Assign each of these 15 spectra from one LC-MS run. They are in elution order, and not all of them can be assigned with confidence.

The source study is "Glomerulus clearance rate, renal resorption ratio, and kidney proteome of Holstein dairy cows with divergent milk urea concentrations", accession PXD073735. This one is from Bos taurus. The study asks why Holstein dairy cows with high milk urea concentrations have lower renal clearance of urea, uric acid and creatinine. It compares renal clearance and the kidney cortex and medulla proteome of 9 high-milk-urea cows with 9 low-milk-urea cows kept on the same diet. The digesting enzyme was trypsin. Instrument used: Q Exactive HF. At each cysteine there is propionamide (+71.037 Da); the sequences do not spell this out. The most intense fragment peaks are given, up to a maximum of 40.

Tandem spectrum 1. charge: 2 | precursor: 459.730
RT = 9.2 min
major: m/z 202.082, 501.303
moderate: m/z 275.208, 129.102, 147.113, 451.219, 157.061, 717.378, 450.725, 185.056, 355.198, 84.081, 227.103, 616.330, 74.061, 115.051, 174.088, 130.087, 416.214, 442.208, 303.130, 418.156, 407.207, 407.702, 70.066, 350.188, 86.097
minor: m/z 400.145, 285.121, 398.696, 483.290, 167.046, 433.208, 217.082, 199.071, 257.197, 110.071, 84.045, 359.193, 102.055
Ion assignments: 70.066 [imm(P)], 74.061 [imm(T)], 84.045 [imm(E-H2O)], 84.081 [imm(K-NH3)], 102.055 [imm(E)], 129.102 [y1-H2O], 130.087 [y1-NH3], 147.113 [y1], 174.088 [a2], 185.056 [b2-NH3], 199.071 [int. TD-H2O], 202.082 [b2], 217.082 [int. TD], 227.103 [int. PE], 257.197 [y2-H2O], 275.208 [y2], 285.121 [b3-H2O], 303.130 [b3], 350.188 [y6-H2O²⁺], 355.198 [int. PEK], 359.193 [y6²⁺], 400.145 [b4-H2O], 407.207 [y7-H2O²⁺], 407.702 [y7-NH3²⁺], 416.214 [y7²⁺], 418.156 [b4], 450.725 [parent-H2O²⁺], 451.219 [parent-NH3²⁺], 483.290 [y4-H2O], 501.303 [y4], 616.330 [y5], 717.378 [y6]
Leading candidate: SNTDPEKK
Match confidence: near certain, 99%

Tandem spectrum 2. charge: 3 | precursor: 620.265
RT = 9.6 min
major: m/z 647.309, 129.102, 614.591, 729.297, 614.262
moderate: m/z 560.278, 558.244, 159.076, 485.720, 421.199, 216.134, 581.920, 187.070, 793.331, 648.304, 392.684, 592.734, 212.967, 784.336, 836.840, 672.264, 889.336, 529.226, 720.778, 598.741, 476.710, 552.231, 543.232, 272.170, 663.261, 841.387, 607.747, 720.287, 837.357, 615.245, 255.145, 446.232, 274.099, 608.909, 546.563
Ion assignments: 159.076 [a2], 187.070 [b2], 216.134 [int. SK], 255.145 [y2-NH3], 272.170 [y2], 274.099 [b3], 392.684 [y7²⁺], 421.199 [y8²⁺], 446.232 [y4], 476.710 [y9-H2O²⁺], 485.720 [y9²⁺], 529.226 [y14³⁺], 543.232 [y10²⁺], 558.244 [y15³⁺], 560.278 [y5], 581.920 [y16³⁺], 598.741 [y11-H2O²⁺], 607.747 [y11²⁺], 614.262 [parent-H2O³⁺], 614.591 [parent-NH3³⁺], 647.309 [y6], 663.261 [y12-H2O²⁺], 672.264 [y12²⁺], 720.287 [y13-H2O²⁺], 720.778 [y13-NH3²⁺], 729.297 [y13²⁺], 784.336 [y14-H2O²⁺], 793.331 [y14²⁺], 836.840 [y15²⁺], 841.387 [y8], 889.336 [b8]
Leading candidate: DASKNEEDEGHSNSSPR
Match confidence: near certain, 99%

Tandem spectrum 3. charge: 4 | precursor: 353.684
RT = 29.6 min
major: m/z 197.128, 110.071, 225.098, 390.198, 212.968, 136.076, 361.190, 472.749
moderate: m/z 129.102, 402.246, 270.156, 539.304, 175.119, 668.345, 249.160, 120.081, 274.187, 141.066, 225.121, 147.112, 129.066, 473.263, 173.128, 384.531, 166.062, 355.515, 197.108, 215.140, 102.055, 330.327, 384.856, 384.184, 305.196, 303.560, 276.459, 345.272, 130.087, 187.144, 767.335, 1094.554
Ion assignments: 102.055 [a1], 110.071 [imm(H)], 136.076 [imm(Y)], 175.119 [y1], 215.140 [a2], 225.098 [int. SH], 225.121 [b2-H2O], 270.156 [y4²⁺], 274.187 [y2], 361.190 [y8³⁺], 390.198 [y9³⁺], 402.246 [y3], 472.749 [y7²⁺], 539.304 [y4], 668.345 [y5]
Leading candidate: ELSHYLEHQVR isolated at M+1
Match confidence: near certain, 99%

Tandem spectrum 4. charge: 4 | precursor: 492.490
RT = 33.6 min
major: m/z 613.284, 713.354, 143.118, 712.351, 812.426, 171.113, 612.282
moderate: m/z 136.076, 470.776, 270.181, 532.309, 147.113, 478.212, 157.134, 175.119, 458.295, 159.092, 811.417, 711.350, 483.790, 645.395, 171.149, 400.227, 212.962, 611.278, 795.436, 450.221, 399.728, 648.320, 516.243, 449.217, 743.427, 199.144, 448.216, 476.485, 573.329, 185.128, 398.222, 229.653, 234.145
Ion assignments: 136.076 [imm(Y)], 147.113 [y1], 159.092 [imm(W)], 229.653 [y4²⁺], 398.222 [y7²⁺], 458.295 [y4], 795.436 [y7]
Leading candidate: NTEYKGEYWAEHPTIK isolated at M+1
Match confidence: toss-up, 50%

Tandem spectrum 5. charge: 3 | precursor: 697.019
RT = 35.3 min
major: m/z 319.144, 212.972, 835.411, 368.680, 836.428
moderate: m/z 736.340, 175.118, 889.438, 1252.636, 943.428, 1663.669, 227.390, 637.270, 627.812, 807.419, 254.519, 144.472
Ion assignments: 319.144 [b5²⁺], 368.680 [b6²⁺], 637.270 [b5], 736.340 [b6], 807.419 [a7], 835.411 [b7], 889.438 [b16²⁺], 1252.636 [y11]
Leading candidate: NRHNDVVPTM[Oxidation]AQGVLEYK isolated at M+2
Match confidence: long shot, 30%
Also possible: NRHNDVVPTM[Oxidation]AQGVIEYK isolated at M+2 (long shot, 30%)
These differ only by I and L, which have the same mass.

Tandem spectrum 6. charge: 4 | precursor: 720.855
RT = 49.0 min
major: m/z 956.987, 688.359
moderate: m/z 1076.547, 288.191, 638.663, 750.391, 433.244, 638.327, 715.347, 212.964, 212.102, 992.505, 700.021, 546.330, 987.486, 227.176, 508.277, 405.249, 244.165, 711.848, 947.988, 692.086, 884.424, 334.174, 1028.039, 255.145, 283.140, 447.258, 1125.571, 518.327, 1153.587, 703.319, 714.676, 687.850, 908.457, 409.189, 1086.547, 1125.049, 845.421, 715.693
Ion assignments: 212.102 [b3], 255.145 [a4], 283.140 [b4], 409.189 [b6-H2O], 638.327 [y16³⁺], 638.663 [y16³⁺ isotope], 750.391 [y20³⁺], 884.424 [b19²⁺], 908.457 [y15²⁺], 947.988 [y16-H2O²⁺], 956.987 [y16²⁺], 992.505 [y17²⁺], 1028.039 [y18²⁺], 1076.547 [y19²⁺], 1153.587 [y21²⁺]
Leading candidate: GGPAGSM[Oxidation]GPPAAPSSFRPEDELEHLTKK isolated at M+1
Match confidence: very likely, 90%

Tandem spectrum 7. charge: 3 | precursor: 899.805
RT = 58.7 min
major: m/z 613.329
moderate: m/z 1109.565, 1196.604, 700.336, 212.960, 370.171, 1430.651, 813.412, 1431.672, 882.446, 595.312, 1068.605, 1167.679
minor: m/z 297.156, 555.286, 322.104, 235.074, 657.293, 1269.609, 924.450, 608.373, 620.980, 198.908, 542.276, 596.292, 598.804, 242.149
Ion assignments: 297.156 [int. PAQ], 322.104 [int. SM[Oxidation]S], 555.286 [y10²⁺], 598.804 [y11²⁺], 608.373 [b6-H2O], 700.336 [y6], 813.412 [y7], 924.450 [y8-NH3], 1068.605 [b11], 1109.565 [y10], 1167.679 [b12], 1196.604 [y11], 1430.651 [y13]
Leading candidate: EKIAALQSAGVVVSM[Oxidation]SPAQLGTTMYK isolated at M+1
Match confidence: very likely, 90%

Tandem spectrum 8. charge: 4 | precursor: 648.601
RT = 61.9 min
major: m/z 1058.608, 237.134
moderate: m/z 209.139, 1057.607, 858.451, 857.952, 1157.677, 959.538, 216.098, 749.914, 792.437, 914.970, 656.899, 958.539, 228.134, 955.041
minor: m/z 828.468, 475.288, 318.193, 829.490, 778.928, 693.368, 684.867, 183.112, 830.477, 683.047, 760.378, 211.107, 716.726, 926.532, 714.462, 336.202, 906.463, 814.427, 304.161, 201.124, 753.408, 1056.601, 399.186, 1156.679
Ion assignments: 216.098 [b2], 475.288 [y4], 656.899 [y11²⁺], 778.928 [y13²⁺], 792.437 [y21³⁺], 828.468 [y14²⁺], 926.532 [y16²⁺], 955.041 [y17²⁺]
Leading candidate: TNVETHGPVVEDNRLVELISLQK isolated at M+1
Match confidence: very likely, 90%

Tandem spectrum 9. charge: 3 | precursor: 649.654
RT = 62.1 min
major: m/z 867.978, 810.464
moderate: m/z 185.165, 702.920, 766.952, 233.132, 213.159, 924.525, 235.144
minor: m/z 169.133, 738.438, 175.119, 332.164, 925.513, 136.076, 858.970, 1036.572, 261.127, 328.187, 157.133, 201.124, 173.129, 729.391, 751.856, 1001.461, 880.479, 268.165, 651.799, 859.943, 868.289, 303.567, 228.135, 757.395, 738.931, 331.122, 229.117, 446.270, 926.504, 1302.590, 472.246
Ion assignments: 233.132 [a2], 261.127 [b2], 268.165 [b3-CH4SO], 332.164 [b3], 651.799 [y11²⁺], 751.856 [y13²⁺], 757.395 [y6], 1001.461 [y8], 1302.590 [y11]
Leading candidate: M[Oxidation]IALSIDSVEDHLAW[Oxidation]SK
Match confidence: long shot, 25%

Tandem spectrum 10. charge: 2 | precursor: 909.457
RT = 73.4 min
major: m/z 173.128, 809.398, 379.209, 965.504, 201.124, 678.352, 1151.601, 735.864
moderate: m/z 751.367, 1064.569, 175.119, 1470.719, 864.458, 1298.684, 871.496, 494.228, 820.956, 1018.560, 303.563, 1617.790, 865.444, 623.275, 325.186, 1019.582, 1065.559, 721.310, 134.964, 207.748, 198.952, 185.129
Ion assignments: 173.128 [a2], 175.119 [y1], 201.124 [b2], 379.209 [y3], 494.228 [y4], 623.275 [y5], 678.352 [y12²⁺], 735.864 [y13²⁺], 751.367 [y6], 809.398 [y14²⁺], 864.458 [y7], 965.504 [y8], 1064.569 [y9], 1151.601 [y10], 1298.684 [y11], 1470.719 [y13], 1617.790 [y14]
Leading candidate: SIFN[Deamidated]GFSVTLKEDGFR
Match confidence: very likely, 90%

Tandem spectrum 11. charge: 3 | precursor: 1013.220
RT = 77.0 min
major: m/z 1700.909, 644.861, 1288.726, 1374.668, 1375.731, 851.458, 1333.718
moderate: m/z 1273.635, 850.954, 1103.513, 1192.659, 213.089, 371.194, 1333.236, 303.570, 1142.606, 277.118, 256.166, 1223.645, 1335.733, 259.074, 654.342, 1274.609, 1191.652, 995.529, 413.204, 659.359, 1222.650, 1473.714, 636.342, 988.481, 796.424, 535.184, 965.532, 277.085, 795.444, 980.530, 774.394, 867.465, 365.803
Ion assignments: 213.089 [int. DP], 256.166 [b3], 371.194 [b4], 413.204 [int. PDIS], 636.342 [b7-H2O], 644.861 [y11²⁺], 654.342 [b7], 850.954 [y15²⁺], 851.458 [y15²⁺ isotope], 867.465 [b9], 980.530 [b10], 995.529 [y8], 1191.652 [y10], 1192.659 [y10 isotope], 1222.650 [b13], 1223.645 [b13 isotope], 1288.726 [y11], 1333.236 [y25²⁺], 1335.733 [b14], 1375.731 [y12], 1700.909 [y15]
Leading candidate: LAADPSVVNLGQGLPDISPPVYVKEELSK isolated at M+2
Match confidence: very likely, 85%

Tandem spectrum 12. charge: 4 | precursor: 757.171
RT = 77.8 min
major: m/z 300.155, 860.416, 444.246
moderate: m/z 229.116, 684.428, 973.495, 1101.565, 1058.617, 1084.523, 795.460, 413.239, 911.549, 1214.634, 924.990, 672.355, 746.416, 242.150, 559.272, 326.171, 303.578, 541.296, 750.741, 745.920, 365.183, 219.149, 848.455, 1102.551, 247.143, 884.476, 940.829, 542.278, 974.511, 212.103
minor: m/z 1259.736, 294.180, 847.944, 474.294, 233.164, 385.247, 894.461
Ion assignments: 242.150 [int. GLA], 326.171 [int. PLD], 474.294 [y4], 684.428 [y6], 745.920 [b15²⁺], 746.416 [b15²⁺ isotope], 795.460 [y7-NH3], 847.944 [b17²⁺], 911.549 [y8], 924.990 [b19-H2O²⁺], 974.511 [b20-H2O²⁺], 1058.617 [y9]
Leading candidate: TSPKSVKFLFGGLAGM[Oxidation]GATVFVQPLDLVK isolated at M+2
Match confidence: toss-up, 60%

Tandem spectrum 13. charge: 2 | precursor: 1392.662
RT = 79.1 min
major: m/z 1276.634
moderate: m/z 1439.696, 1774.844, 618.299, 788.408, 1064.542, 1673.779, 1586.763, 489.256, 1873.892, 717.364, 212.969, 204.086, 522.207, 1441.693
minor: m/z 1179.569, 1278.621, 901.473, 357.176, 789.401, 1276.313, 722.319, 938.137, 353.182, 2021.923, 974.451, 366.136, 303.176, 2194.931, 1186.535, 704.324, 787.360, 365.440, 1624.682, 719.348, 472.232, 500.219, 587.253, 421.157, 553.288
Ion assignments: 303.176 [y2], 357.176 [b4-H2O], 421.157 [int. CM[Oxidation]V], 472.232 [y3-NH3], 489.256 [y3], 522.207 [int. TCM[Oxidation]V], 618.299 [y4], 717.364 [y5], 788.408 [y6], 901.473 [y7], 1064.542 [y8], 1179.569 [y9], 1276.634 [y10], 1439.696 [y11], 1586.763 [y12], 1673.779 [y13], 1774.844 [y14], 1873.892 [y15]
Leading candidate: STVSLTCM[Oxidation]VTSFYPDYIAVEWQR isolated at M+1
Match confidence: near certain, 99%

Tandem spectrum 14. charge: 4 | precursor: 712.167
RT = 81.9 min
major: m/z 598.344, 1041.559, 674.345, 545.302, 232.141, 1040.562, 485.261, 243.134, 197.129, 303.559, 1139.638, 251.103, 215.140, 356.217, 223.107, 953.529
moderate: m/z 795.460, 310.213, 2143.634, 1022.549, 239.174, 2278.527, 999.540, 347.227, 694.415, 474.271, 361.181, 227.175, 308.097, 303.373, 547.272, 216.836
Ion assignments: 310.213 [int. IPV], 347.227 [y3], 694.415 [y6], 795.460 [y7], 953.529 [y9], 1022.549 [y10-H2O], 1040.562 [y10], 1041.559 [y10 isotope], 1139.638 [y11]
Leading candidate: VAIPVPGLKPEYLTLLVSGTTAYISLK isolated at M+2
Match confidence: toss-up, 60%

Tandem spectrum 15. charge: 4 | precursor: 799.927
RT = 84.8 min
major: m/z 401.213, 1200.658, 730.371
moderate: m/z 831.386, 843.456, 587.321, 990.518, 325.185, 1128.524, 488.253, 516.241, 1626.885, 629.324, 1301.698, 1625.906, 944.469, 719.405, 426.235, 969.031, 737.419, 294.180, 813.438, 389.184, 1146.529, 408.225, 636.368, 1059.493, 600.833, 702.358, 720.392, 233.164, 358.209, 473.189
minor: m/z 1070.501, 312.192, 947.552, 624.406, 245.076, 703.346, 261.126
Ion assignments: 245.076 [int. DE], 261.126 [b2], 294.180 [int. IPT-H2O], 312.192 [int. IPT], 325.185 [b3-CH4SO], 358.209 [int. PLF], 389.184 [b3], 401.213 [y3], 426.235 [int. TLPN], 473.189 [int. DEID], 488.253 [b4], 516.241 [y4], 587.321 [b5], 600.833 [y10²⁺], 629.324 [y5], 636.368 [int. PTLPNL], 730.371 [y6], 813.438 [y14²⁺], 831.386 [b7], 843.456 [y7], 944.469 [b8], 969.031 [y17²⁺], 990.518 [y8], 1059.493 [b9], 1128.524 [b10-H2O], 1146.529 [b10], 1200.658 [y10], 1301.698 [y11]
Leading candidate: M[Oxidation]IQVVDEIDSIPTLPNLTPLFITIDPER isolated at M+1
Match confidence: near certain, 99%